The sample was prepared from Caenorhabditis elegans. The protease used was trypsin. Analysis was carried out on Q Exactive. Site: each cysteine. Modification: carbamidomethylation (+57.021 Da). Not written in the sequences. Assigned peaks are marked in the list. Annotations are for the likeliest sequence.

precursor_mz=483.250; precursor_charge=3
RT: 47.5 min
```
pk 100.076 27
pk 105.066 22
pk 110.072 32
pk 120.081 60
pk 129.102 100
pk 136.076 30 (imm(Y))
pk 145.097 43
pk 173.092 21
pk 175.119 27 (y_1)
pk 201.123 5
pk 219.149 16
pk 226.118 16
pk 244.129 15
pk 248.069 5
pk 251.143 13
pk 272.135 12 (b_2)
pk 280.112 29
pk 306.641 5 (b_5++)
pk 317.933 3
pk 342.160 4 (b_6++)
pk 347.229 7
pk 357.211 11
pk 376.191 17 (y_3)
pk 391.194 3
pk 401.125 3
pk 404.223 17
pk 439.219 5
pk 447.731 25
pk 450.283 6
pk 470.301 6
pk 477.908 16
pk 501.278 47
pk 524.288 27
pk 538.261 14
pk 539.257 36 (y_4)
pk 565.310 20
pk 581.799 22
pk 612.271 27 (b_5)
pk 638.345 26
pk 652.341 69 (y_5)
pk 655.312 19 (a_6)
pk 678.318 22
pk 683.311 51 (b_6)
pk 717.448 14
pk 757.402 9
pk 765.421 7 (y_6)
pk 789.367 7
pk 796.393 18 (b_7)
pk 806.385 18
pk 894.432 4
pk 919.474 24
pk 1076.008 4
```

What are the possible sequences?
RDPENAILYSNR - 99%

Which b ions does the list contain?
b2, b5, b6 and b7.

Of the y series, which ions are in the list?
y1, y3, y4, y5 and y6.

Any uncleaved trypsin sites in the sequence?
1, located after R1.